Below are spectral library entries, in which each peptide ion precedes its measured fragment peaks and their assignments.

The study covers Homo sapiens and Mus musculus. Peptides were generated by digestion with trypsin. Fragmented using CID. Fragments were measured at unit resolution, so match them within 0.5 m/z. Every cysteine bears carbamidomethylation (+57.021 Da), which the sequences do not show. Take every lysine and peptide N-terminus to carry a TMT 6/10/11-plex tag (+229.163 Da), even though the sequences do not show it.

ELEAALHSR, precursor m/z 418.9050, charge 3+
175.12 84 y1+
191.12 44
200.01 175 y3++
248.08 46
256.63 146 y4++
262.08 205 y2+
274.96 75
288.36 60
292.09 133 y5++
292.93 43
327.65 470 y6++
331.42 110
336.58 78 b4++
353.53 91
356.96 253
359.19 43 b1+
366.39 552
372.09 60 b5++
381.01 65 y3-H2O+
383.23 40 y7-H2O++
388.12 45
391.11 183
392.29 87
394.73 88
398.29 40
399.10 709 y3+
399.97 113 y3+ isotope
401.15 125
404.03 260
406.56 119
407.87 47
410.02 196
412.87 450 parent-H2O+++
414.33 100
423.55 66
427.84 139
462.06 397
463.10 201
464.12 72
465.91 46
466.59 75
472.19 145 b2+
480.63 886
493.81 45
497.27 122 b7++
505.72 110
506.67 51
512.21 352 y4+
513.47 39
514.36 59
525.62 41
535.07 132
549.21 999
575.16 185
576.26 136
583.20 148 y5+
601.15 387 b3+
602.22 50 b3+ isotope
654.58 86
672.24 351 b4+
673.29 66 b4+ isotope
706.26 125
743.49 449
856.45 94 b6+
Confidence: 99%

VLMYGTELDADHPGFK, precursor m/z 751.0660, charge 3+
329.18 59 b1+
339.37 87 y4++
376.10 150 y1+
398.89 59
408.38 81
465.28 59 y6++
477.13 368
478.18 127
500.99 280
503.26 70
523.12 115 y2+
558.48 60 y8++
573.14 60 b3+
579.69 71
580.38 91 y3+
618.45 77
676.25 77
677.31 999 y4+
678.31 533 y4+ isotope
679.40 130
704.26 68
715.95 71
729.70 87 y11++
732.16 75
736.33 95 b4+
737.34 77
738.39 77
739.19 91
739.88 81
742.67 123
745.59 415
765.28 67 a5+
773.97 117
774.82 115
779.30 72
788.51 527
794.86 61
809.32 92
810.40 74
811.42 74
814.56 61
827.14 62
827.89 208
833.68 178
836.62 996 b13++
839.99 93 y13++
840.95 59
842.61 973
855.72 64
865.22 80
868.27 109
906.14 72
962.35 124 y15++
963.07 95
1023.43 59 b7+
1024.25 113
1048.37 104
1049.44 100
1055.10 81
1251.46 109 b9+
1252.46 106 b9+ isotope
1437.17 287
1438.25 250
1439.35 76
Confidence: 99%

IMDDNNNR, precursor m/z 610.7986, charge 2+
230.14 55
315.36 12
343.25 47 b1+
354.98 80
355.90 63
359.02 11
407.49 11
474.47 17
480.34 16
483.43 17
492.11 15
492.98 10
500.11 21 y4-NH3+
500.85 11
517.08 204 y4+
518.39 30
533.12 12
556.51 75
557.23 999
558.27 36
564.56 11
565.94 14
576.98 10
578.55 127
579.28 48
581.23 11
581.91 15
584.98 15
586.06 33
587.18 33
588.08 13
589.24 167 b3+
590.23 47 b3+ isotope
592.55 72
593.41 73
594.77 33
595.75 12
601.73 163 parent-H2O++
602.56 111
604.88 16
620.49 10
632.01 166 y5+
633.19 20 y5+ isotope
704.19 194 b4+
705.15 40 b4+ isotope
743.83 12
791.95 10
818.41 17
878.34 30 y7+
879.32 18 y7+ isotope
890.48 12
932.15 12
1046.28 24 b7+
1062.42 31
1063.27 42
1064.28 25
1065.20 33
1066.29 35
1067.35 13
Confidence: 99%

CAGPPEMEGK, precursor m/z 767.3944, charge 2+
230.34 33
362.08 45 a1+
376.14 22 y1+
390.11 106 b1+
433.12 168 y2+ or a2+
433.87 36
461.07 62 b2+
466.15 24
467.17 47
508.98 42
518.16 116 b3+
519.32 20 b3+ isotope
544.63 76
545.24 37 y3-NH3+
562.34 45 y3+
652.56 47
686.43 73
688.89 33
693.13 86 y4+
694.07 57
712.85 31
714.77 19
722.21 30
722.84 21
725.58 21
726.74 149
727.61 28
728.69 52
734.89 999
736.37 44
740.96 44
749.05 20
749.78 31
757.96 29
758.59 38
813.74 25
841.23 53 b6+
842.45 37
860.88 66
914.47 39
915.41 31
919.40 41 y6+
920.35 20 y6+ isotope
968.39 46
969.33 37
972.38 34 b7+
1016.31 138 y7+
1017.33 88 y7+ isotope
1037.86 27
1073.34 147 y8+
1074.34 61 y8+ isotope
1089.34 20
1101.34 69 b8+
1102.30 37 b8+ isotope
1114.58 36
1144.35 116 y9+
1145.32 43 y9+ isotope
1158.33 24 b9+
1304.20 27
1375.15 27
1376.21 103
1377.28 50
1378.16 59
1379.34 94
Confidence: 99%

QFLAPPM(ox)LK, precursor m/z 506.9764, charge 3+
341.98 11
342.96 13
345.20 13
376.16 33 y1+
377.11 11 y1+ isotope
393.66 23 b5++
415.91 999 y5++
417.40 13
442.18 20
451.13 23 y6++
455.39 13
485.95 15
489.24 61 y2+
490.18 18 y2+ isotope
492.44 23
494.80 12
495.89 28
498.40 22
501.18 73
516.21 13
522.06 10
572.62 34
618.23 24 b3+
689.25 410 b4+
690.34 211 b4+ isotope
691.60 44
733.34 30 y4+
734.42 16 y4+ isotope
Confidence: 99%